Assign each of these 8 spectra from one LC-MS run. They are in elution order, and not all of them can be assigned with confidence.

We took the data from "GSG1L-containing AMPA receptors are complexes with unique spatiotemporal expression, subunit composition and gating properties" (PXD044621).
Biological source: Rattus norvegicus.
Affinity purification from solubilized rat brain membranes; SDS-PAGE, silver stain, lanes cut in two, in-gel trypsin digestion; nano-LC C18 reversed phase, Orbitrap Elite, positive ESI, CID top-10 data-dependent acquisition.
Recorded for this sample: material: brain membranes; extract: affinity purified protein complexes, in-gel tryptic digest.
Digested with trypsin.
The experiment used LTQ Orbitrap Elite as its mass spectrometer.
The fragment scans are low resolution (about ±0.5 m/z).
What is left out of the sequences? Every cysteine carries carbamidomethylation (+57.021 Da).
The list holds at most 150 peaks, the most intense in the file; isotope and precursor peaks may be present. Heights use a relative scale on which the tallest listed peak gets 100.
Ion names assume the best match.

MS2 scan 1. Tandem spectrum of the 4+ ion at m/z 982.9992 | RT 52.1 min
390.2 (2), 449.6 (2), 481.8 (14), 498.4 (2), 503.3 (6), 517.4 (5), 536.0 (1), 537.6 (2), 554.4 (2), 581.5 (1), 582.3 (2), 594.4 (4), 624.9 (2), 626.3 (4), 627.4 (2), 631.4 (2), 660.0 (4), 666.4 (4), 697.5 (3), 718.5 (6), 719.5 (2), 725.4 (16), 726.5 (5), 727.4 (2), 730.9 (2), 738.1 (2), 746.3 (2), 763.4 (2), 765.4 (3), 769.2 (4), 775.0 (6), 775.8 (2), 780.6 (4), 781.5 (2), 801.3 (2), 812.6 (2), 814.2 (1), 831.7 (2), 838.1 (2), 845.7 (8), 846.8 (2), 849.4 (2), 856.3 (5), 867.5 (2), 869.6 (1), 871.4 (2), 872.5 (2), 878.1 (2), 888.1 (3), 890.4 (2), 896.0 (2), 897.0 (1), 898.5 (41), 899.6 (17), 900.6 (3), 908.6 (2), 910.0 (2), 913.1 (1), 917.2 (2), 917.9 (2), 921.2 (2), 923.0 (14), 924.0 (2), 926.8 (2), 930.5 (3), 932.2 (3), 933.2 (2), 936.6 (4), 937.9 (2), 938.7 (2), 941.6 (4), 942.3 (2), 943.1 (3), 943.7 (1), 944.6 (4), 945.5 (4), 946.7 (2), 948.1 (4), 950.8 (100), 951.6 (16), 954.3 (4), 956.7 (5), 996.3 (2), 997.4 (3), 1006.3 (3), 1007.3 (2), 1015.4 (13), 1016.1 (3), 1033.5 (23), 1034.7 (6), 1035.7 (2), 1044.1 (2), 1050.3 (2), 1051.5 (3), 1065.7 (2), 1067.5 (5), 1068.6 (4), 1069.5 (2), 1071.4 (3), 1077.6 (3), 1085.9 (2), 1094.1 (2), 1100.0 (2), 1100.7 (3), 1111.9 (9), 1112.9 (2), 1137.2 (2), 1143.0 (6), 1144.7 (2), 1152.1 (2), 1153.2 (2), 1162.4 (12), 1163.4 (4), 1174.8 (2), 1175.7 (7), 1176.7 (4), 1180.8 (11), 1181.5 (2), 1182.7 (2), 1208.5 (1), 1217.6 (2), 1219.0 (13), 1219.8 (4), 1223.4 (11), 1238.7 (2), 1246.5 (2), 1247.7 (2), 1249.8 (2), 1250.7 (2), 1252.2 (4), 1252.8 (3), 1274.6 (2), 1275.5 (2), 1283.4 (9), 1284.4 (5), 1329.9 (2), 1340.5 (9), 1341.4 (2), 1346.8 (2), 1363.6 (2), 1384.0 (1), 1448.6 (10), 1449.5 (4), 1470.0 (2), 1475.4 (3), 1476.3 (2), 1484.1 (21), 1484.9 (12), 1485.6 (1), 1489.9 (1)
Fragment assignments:
y3: 390.2
y8²⁺: 481.8
y4: 503.3
b5: 626.3
b5+i: 627.4
y6: 718.5
y6+i: 719.5
b6: 725.4
b6+i: 726.5
b15²⁺: 845.7
b25³⁺: 923.0
y8-NH3: 945.5
y8-NH3+i: 946.7
b17²⁺: 950.8
y18²⁺ or y9-H2O: 1015.4
y9: 1033.5
y9+i: 1034.7
b10-H2O: 1100.7
b20²⁺: 1111.9
b21²⁺: 1162.4
b22²⁺ or y33-H2O³⁺: 1219.0
b33³⁺: 1223.4
b23²⁺: 1283.4
b24²⁺: 1340.5
b26²⁺: 1448.6
b27²⁺: 1484.1
Putative IDs:
  RVEIQVPKPAEAPNCPLPPQTLENSEAPM(ox)SQLQSR via the M+1 peak (highly likely, 90%)
Bonds covered: 15 of 34
Residues whose order the peaks leave open: R1-Q5, P7-C15, P16-L17, P18-Q20, L22-E23, P28-M29, S30-Q31, S34-R35

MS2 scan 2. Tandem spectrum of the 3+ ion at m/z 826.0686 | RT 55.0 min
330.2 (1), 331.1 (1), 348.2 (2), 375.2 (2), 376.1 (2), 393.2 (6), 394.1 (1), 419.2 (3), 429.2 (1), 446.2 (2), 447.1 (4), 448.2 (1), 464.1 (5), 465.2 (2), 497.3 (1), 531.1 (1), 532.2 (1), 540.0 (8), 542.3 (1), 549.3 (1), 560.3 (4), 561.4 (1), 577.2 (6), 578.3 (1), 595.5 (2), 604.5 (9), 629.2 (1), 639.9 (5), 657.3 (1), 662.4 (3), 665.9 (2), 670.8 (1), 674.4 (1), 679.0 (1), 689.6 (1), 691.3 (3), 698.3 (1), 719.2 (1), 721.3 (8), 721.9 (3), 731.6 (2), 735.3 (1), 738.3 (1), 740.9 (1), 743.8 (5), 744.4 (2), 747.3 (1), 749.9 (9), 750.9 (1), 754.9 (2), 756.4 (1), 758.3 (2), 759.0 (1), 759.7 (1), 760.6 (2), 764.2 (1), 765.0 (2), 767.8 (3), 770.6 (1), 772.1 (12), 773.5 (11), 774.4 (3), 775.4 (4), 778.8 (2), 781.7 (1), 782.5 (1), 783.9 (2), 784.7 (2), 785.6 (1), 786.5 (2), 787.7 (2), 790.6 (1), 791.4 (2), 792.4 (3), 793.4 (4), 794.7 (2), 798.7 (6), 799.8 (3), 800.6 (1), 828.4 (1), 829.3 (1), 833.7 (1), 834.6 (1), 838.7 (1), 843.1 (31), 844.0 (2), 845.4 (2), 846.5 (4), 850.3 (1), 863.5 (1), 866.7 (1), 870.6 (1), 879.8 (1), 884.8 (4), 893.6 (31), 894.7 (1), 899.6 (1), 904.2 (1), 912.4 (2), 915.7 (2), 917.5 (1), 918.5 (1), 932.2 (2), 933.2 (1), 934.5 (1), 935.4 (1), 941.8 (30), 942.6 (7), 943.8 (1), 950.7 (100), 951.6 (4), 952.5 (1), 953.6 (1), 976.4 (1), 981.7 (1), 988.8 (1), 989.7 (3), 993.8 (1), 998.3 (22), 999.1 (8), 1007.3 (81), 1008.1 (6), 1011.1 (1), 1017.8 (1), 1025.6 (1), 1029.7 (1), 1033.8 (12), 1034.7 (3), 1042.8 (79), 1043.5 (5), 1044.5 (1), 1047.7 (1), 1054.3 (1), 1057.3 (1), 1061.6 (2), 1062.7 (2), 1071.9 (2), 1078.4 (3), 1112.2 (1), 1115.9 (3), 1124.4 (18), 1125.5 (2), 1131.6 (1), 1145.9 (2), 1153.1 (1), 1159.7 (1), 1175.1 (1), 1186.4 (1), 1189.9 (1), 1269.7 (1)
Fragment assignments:
b3-NH3: 376.1
b3: 393.2
b3+i: 394.1
b4-H2O: 446.2
b4-NH3: 447.1
b4-NH3+i: 448.2
b4: 464.1
b4+i: 465.2
y8²⁺: 540.0
b5-NH3: 560.3
b5-NH3+i: 561.4
b5: 577.2
b5+i: 578.3
y9²⁺: 604.5
y10²⁺: 639.9
y5: 662.4
b6: 691.3
y11²⁺: 721.3
y19³⁺: 749.9
y12²⁺: 772.1
b7: 792.4
y14²⁺: 843.1
y15²⁺: 893.6
y16²⁺: 950.7
y17-H2O²⁺ or y17-NH3²⁺: 998.3
y17²⁺: 1007.3
y18-H2O²⁺ or y18-NH3²⁺: 1033.8
y18²⁺: 1042.8
y8: 1078.4
y19²⁺: 1124.4
Putative IDs:
  NN(deam)YALNTAATYAEPYRPVQYR (more likely than not, 65%)
  N(deam)NYALNTAATYAEPYRPVQYR (less likely, 30%)
Protein match: Plakophilin 4 (Pkp4, F1M2K6)

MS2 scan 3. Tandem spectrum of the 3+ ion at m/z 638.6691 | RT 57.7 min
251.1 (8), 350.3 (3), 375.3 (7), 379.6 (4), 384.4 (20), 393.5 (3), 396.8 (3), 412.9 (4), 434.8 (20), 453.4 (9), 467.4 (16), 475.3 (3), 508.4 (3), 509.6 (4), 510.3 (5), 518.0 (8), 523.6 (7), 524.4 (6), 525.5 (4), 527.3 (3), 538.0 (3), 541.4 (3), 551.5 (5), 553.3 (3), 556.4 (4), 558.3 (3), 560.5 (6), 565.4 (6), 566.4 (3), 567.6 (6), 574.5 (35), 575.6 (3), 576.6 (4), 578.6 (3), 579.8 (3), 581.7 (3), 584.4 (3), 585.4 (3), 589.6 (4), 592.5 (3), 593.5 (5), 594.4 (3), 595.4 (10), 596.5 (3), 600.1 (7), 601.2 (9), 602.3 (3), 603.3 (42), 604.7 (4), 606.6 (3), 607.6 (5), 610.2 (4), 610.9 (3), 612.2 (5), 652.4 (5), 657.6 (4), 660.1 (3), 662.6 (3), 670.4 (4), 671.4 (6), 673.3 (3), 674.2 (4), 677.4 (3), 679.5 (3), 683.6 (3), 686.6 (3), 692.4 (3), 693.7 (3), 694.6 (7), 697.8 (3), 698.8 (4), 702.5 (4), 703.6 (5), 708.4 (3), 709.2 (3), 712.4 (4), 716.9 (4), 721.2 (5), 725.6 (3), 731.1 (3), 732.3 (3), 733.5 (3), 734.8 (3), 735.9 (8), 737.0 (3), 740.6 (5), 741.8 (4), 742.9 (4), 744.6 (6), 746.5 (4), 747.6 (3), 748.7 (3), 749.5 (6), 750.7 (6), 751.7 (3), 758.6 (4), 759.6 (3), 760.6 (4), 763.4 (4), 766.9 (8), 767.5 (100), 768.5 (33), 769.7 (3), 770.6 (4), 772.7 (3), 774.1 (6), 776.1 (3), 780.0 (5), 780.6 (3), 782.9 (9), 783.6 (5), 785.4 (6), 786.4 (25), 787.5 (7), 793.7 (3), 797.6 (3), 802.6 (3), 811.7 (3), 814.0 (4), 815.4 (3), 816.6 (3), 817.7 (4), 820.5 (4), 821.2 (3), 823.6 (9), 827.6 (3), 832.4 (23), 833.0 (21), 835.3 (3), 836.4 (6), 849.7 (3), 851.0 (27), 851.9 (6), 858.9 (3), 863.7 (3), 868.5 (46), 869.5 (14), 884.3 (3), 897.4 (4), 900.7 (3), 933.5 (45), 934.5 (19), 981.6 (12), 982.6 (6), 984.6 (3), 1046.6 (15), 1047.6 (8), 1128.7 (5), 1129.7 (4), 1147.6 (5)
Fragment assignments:
b3: 350.3
y3: 375.3
y7²⁺: 384.4
y8²⁺: 434.8
b7²⁺: 467.4
b4: 510.3
b9²⁺: 574.5
y15³⁺: 601.2
y6: 670.4
y7: 767.5
y7+i: 768.5
y13²⁺: 782.9
b6: 786.4
b6+i: 787.5
y14-H2O²⁺: 823.6
y14²⁺: 832.4
y8: 868.5
y8+i: 869.5
b7: 933.5
b7+i: 934.5
y9: 981.6
y9+i: 982.6
b8: 1046.6
b8+i: 1047.6
y10: 1128.7
y10+i: 1129.7
b9: 1147.6
Putative IDs:
  IHVCLYFITPTGHS(fo)LK (about even, 55%)
  IHVCLYFITPT(fo)GHSLK (less likely, 20%)
  IHVCLYFITPTGHSLK(fo) (less likely, 10%)

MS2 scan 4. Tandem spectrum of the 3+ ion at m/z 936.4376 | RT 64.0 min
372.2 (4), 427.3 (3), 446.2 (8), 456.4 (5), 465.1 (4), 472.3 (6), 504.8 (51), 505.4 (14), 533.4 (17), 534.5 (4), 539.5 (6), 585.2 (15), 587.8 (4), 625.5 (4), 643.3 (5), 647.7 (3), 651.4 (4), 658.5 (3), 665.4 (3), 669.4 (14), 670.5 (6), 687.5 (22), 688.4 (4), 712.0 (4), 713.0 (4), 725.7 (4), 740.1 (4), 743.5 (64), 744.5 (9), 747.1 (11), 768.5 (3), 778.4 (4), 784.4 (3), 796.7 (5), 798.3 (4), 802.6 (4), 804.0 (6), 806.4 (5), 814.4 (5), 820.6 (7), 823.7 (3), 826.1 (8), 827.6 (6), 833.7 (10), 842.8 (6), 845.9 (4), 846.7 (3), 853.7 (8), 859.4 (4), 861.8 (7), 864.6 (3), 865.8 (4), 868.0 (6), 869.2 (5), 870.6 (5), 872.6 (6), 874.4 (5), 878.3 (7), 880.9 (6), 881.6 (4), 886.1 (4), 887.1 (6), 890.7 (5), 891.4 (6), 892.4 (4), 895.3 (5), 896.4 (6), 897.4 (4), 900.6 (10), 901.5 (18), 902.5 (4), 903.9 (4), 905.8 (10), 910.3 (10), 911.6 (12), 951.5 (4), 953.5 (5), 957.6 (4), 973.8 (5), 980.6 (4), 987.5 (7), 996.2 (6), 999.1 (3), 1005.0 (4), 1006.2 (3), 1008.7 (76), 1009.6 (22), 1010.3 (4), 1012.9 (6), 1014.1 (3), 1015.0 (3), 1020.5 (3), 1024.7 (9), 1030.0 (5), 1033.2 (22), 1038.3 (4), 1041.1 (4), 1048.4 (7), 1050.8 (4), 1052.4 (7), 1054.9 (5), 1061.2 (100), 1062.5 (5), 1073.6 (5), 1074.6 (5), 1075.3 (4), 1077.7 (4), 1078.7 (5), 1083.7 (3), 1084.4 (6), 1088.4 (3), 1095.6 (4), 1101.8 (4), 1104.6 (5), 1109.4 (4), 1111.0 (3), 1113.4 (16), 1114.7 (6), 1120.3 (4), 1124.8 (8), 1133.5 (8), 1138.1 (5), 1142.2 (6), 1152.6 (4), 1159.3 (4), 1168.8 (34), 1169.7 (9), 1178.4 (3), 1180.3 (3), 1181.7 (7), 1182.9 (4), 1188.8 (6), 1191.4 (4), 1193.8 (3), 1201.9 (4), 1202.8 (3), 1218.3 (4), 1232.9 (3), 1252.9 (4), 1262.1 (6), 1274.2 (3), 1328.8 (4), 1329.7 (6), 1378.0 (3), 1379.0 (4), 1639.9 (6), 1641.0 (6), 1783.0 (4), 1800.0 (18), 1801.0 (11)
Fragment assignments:
y4: 446.2
b4: 472.3
y10²⁺: 504.8
y5: 533.4
y5+i: 534.5
y11²⁺: 585.2
b6-H2O: 669.4
b6: 687.5
b6+i: 688.4
y7: 743.5
y7+i: 744.5
b13²⁺: 747.1
b7: 784.4
y14²⁺: 804.0
b15²⁺: 900.6
y9: 911.6
y10: 1008.7
y10+i: 1009.6
b18²⁺: 1033.2
y19²⁺: 1061.2
b10: 1073.6
y11 or y21²⁺: 1168.8
b12: 1329.7
b14: 1639.9
b14+i: 1641.0
b15: 1800.0
b15+i: 1801.0
Putative IDs:
  ATLWSQPSDSQQYFCPPAPLSPSSR (almost certain, 99%)
Precursor error: -4.0 ppm
Bonds covered: 13 of 24
Protein match: Septin-4 (Septin4, A0A096MJN4)
Residues whose order the peaks leave open: A1-W4, S5-Q6, S8-S10, P17-A18, P19-L20, P22-R25

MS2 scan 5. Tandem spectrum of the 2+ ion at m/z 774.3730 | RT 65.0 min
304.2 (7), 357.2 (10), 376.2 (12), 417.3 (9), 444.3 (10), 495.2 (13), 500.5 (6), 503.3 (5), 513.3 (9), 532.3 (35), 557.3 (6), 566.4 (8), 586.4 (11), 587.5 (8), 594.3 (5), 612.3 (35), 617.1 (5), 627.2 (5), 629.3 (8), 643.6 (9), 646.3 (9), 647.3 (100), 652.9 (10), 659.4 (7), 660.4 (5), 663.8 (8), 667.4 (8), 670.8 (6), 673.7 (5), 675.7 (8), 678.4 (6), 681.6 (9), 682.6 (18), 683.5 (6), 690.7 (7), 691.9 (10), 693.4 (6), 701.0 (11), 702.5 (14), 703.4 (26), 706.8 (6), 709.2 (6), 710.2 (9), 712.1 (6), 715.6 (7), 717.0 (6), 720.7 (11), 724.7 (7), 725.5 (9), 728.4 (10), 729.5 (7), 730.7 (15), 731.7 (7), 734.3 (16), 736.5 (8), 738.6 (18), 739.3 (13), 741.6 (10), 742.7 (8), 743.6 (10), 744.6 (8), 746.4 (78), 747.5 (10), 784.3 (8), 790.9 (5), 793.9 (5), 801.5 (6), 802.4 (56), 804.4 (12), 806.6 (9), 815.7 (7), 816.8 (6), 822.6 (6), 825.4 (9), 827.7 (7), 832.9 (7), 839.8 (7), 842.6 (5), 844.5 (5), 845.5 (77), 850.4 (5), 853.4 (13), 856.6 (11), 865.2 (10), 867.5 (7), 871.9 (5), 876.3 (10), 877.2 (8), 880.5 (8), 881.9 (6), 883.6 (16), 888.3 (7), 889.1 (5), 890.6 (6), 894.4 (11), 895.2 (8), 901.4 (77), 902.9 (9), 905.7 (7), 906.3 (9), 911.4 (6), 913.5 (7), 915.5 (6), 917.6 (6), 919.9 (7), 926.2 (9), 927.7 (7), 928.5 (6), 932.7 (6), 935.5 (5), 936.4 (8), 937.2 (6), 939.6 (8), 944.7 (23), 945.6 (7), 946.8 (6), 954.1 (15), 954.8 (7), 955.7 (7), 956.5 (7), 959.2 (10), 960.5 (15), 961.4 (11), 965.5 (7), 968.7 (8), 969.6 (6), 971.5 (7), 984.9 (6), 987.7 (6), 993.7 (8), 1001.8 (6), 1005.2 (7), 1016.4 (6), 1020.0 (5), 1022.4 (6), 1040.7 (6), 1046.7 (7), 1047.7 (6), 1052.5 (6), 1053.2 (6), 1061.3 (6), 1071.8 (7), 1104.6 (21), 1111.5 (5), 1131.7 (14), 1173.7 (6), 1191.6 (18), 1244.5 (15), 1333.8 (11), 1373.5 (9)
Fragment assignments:
y2: 304.2
b3: 357.2
y3: 417.3
b4: 444.3
y4: 532.3
y5-H2O: 629.3
y5: 647.3
y11²⁺: 652.9
b6: 703.4
y6-H2O: 728.4
y6: 746.4
y6+i: 747.5
b7-H2O: 784.3
b7: 802.4
y7: 845.5
b8: 901.4
y8: 944.7
y8+i: 945.6
y9: 1104.6
y10: 1191.6
b11: 1244.5
b12: 1373.5
Putative IDs:
  (fo)-SQLSCVVVDDIER (highly likely, 85%)
Precursor error: +1.1 ppm
Bonds covered: 11 of 12
Protein match: Vesicle-fusing ATPase (Nsf, Q9QUL6)
Residues whose order the peaks leave open: S1-Q2

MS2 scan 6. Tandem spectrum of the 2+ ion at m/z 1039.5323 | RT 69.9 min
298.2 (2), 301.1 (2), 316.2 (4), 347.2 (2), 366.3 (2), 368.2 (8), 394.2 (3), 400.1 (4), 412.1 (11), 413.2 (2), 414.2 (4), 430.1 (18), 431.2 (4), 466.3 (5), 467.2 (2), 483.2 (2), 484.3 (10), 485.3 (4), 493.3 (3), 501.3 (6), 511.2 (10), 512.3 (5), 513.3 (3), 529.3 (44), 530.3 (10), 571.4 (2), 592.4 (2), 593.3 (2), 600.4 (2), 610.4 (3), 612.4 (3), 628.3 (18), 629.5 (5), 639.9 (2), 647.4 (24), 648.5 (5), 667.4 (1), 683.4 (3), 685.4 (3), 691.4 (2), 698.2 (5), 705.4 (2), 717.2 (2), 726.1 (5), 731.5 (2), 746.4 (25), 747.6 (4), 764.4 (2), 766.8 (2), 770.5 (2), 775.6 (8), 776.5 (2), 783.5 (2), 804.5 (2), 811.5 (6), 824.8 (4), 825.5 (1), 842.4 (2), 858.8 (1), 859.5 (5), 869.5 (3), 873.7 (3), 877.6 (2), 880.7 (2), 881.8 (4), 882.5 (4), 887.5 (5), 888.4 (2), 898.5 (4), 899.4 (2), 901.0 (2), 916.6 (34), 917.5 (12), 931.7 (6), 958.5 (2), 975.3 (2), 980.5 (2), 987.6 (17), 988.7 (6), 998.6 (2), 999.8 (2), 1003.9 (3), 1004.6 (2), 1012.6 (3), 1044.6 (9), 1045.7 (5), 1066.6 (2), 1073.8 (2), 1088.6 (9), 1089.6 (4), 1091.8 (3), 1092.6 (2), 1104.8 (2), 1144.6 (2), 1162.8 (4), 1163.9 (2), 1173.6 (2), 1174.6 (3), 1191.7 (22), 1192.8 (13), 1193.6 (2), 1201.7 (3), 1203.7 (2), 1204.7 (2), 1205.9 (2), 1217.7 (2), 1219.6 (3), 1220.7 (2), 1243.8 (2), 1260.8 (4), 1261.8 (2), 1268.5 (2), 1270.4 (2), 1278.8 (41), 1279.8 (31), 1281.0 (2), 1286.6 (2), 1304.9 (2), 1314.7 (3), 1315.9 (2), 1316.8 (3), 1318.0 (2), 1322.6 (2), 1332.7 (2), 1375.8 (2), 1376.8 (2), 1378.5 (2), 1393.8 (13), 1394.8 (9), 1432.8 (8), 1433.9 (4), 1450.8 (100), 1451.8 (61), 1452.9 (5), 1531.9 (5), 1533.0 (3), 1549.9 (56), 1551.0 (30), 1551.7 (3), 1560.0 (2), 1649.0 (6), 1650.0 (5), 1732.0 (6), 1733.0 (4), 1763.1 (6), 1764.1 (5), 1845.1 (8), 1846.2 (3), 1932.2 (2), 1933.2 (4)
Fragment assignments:
b3-H2O: 298.2
b3: 316.2
y3: 347.2
b4-H2O: 412.1
b4: 430.1
b4+i: 431.2
y4-H2O: 466.3
y4: 484.3
y4+i: 485.3
a5: 501.3
b5-H2O: 511.2
b5: 529.3
b5+i: 530.3
b6-H2O: 610.4
b6: 628.3
y12²⁺: 639.9
y5: 647.4
y5+i: 648.5
b7: 685.4
y6: 746.4
y6+i: 747.6
b9-H2O: 869.5
b9: 887.5
b9+i: 888.4
y8-H2O: 898.5
y8-H2O+i: 899.4
y8: 916.6
y8+i: 917.5
y9: 987.6
y9+i: 988.7
y10: 1044.6
y10+i: 1045.7
b12-H2O: 1144.6
y11-NH3: 1174.6
y11: 1191.7
y11+i: 1192.8
b13-H2O: 1201.7
b13: 1219.6
b13+i: 1220.7
y12-H2O: 1260.8
y12-H2O+i: 1261.8
y12: 1278.8
y12+i: 1279.8
b14-H2O: 1314.7
b14-H2O+i: 1315.9
b14: 1332.7
y13-H2O: 1375.8
y13: 1393.8
y13+i: 1394.8
y14-H2O: 1432.8
y14-H2O+i: 1433.9
y14: 1450.8
y14+i: 1451.8
y15-H2O: 1531.9
y15-H2O+i: 1533.0
y15: 1549.9
y15+i: 1551.0
y16: 1649.0
y16+i: 1650.0
b17: 1732.0
b17+i: 1733.0
y17: 1763.1
y17+i: 1764.1
b18 or y18-NH3: 1845.1
Putative IDs:
  (fo)-TSVNVVGDSFGAGIVYHLSK (more likely than not, 65%)
  TS(fo)VNVVGDSFGAGIVYHLSK (less likely, 20%)
  T(fo)SVNVVGDSFGAGIVYHLSK (less likely, 5%)

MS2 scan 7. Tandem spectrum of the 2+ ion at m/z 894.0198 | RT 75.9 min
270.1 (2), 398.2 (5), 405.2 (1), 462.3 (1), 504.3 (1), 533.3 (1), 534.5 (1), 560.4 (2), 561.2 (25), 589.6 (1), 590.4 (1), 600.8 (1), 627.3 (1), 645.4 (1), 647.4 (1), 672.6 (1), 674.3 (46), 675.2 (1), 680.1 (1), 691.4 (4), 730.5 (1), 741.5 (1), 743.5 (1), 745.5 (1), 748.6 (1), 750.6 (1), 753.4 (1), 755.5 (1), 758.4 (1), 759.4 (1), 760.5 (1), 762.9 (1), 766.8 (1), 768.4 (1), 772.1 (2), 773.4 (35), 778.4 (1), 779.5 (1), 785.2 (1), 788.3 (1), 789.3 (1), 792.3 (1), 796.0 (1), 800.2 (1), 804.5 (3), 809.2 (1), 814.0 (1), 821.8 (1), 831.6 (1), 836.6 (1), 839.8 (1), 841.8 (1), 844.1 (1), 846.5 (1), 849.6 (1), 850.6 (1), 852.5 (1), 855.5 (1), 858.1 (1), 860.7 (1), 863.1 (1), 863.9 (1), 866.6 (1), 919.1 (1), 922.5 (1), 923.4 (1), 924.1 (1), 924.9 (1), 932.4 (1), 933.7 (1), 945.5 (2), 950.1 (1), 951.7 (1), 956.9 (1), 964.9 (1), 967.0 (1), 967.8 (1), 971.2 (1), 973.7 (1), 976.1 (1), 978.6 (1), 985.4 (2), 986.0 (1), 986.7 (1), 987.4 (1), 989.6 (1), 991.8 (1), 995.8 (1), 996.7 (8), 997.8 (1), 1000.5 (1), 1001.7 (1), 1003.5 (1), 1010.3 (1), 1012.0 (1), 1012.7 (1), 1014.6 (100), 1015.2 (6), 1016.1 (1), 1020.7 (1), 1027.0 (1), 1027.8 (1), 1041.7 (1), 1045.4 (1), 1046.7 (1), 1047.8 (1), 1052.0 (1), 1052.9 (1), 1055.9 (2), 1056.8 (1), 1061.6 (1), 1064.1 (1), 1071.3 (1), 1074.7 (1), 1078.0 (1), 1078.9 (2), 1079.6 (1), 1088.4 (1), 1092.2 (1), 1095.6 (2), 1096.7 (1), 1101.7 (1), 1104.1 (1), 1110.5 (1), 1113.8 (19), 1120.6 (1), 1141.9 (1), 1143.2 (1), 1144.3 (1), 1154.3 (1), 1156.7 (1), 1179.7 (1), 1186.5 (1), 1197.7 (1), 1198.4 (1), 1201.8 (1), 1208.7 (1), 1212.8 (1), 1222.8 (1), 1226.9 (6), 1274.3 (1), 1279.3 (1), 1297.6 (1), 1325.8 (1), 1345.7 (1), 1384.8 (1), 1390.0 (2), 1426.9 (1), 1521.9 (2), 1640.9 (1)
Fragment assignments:
b4: 398.2
b5: 561.2
b6: 674.3
b6+i: 675.2
y6: 691.4
b7: 773.4
y7: 804.5
y9-H2O: 996.7
y9-H2O+i: 997.8
y9: 1014.6
y10-H2O: 1095.6
y10-H2O+i: 1096.7
y10: 1113.8
y11: 1226.9
y12: 1390.0
Putative IDs:
  (fo)-GALQYLVPILTQTLTK (highly likely, 90%)
Precursor error: +0.6 ppm
Bonds covered: 6 of 15
Protein match: Importin subunit beta-1 (Kpnb1, P52296)
Residues whose order the peaks leave open: G1-Q4, P8-I9, T11-K16

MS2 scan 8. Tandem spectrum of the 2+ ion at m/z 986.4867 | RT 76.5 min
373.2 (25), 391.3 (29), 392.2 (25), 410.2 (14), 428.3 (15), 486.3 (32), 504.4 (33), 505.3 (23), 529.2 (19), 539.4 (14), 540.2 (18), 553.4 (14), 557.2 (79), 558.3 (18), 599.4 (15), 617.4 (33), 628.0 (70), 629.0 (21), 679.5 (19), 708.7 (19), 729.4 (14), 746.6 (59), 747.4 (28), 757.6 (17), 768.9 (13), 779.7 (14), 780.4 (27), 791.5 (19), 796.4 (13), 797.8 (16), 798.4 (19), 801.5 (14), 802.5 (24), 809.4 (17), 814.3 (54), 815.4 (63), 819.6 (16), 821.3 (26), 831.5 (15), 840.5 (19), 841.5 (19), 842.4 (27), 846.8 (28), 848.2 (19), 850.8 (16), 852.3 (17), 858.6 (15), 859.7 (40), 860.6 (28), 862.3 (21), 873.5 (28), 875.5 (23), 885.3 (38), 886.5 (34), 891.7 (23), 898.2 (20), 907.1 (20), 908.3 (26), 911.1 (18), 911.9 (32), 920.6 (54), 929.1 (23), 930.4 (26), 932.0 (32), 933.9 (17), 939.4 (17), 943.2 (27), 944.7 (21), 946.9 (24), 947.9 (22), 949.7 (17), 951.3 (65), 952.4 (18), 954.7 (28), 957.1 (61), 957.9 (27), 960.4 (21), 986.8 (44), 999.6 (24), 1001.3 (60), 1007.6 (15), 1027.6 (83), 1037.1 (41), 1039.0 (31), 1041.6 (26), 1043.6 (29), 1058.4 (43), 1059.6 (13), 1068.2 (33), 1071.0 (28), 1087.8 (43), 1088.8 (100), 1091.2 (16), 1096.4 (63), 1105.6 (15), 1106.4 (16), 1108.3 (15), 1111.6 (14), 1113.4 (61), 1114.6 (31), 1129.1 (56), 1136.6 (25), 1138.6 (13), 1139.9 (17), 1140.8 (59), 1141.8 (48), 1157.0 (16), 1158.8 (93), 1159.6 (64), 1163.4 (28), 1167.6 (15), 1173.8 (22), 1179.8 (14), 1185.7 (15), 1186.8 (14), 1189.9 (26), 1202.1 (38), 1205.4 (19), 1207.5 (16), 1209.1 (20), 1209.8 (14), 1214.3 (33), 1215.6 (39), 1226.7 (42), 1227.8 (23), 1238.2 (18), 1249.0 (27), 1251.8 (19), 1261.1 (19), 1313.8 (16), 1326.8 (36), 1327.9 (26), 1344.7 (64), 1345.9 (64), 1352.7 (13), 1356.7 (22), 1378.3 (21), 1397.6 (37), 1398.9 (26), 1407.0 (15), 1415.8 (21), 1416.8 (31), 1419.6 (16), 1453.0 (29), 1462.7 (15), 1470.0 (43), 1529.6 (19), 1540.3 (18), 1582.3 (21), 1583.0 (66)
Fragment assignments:
y3-H2O: 373.2
y3: 391.3
b4-H2O: 410.2
b4: 428.3
y4: 504.4
a5: 529.2
b5-NH3: 540.2
b5: 557.2
b5+i: 558.3
y5-H2O: 599.4
y5: 617.4
b6: 628.0
b6+i: 629.0
y6: 746.6
y6+i: 747.4
b7-H2O: 796.4
b7: 814.3
y7: 859.7
y7+i: 860.6
b8: 885.3
y9: 1087.8
b10: 1113.4
b10+i: 1114.6
y10: 1158.8
y10+i: 1159.6
b11: 1226.7
b11+i: 1227.8
y11: 1344.7
y11+i: 1345.9
y12: 1415.8
Putative IDs:
  (fo)-DGLNEAWADLLELIDTR (more likely than not, 75%)